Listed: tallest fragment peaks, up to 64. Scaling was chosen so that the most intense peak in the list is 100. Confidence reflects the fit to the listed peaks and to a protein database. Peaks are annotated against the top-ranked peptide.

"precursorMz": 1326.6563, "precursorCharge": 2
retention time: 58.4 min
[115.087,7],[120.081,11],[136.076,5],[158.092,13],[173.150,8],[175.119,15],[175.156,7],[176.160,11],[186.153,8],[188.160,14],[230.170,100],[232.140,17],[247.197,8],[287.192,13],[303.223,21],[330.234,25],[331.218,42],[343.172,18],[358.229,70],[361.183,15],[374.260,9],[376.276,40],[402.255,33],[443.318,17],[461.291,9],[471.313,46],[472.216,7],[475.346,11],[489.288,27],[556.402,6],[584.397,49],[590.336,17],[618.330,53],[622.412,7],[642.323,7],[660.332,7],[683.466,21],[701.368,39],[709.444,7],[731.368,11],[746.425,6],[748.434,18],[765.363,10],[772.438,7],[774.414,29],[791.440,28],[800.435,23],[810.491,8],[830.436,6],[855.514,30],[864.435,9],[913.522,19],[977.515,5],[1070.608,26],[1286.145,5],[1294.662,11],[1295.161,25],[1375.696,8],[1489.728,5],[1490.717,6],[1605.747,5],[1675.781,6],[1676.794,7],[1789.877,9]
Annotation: y1 175.12, y2 232.14, y3 361.18, y6 660.33, y7 731.37, y8 830.44, y14 1489.73, y16 1675.78, b1 331.22, b2 402.26, b3 489.29, b4 618.33, b5 765.36, b6 864.44, b7 977.52, y1-NH3 158.09, y3-H2O 343.17, y4-H2O 472.22, y6-H2O 642.32, y13-NH3 1375.70, b5-CH4SO 701.37, b6-CH4SO 800.44, b7-CH4SO 913.52, a1 303.22, a2 374.26, a3 461.29, a4 590.34, prec-CH4SO^2+ 1294.66, F immonium 120.08, intact tag 230.17, prec-CH4SO^2+ iso1 1295.16, y16 iso1 1676.79
What it could be:
1. [+229.1629]-TASEM[+15.9949]VLADD[-18.0106]NFSTIVAAVEEGR - 50%
2. [+229.1629]-TASEM[+15.9949]VLAD[-18.0106]DNFSTIVAAVEEGR - 30%
3. [+229.1629]-TASEM[+15.9949]VLADDNFS[-18.0106]TIVAAVEEGR - 5%
Neutral mass: 2651.298 Da

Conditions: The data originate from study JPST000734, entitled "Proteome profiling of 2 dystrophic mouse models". Material from Mus musculus was analysed. Proteins were proteolysed with trypsin. MS/MS on Q Exactive, fragmentation by HCD.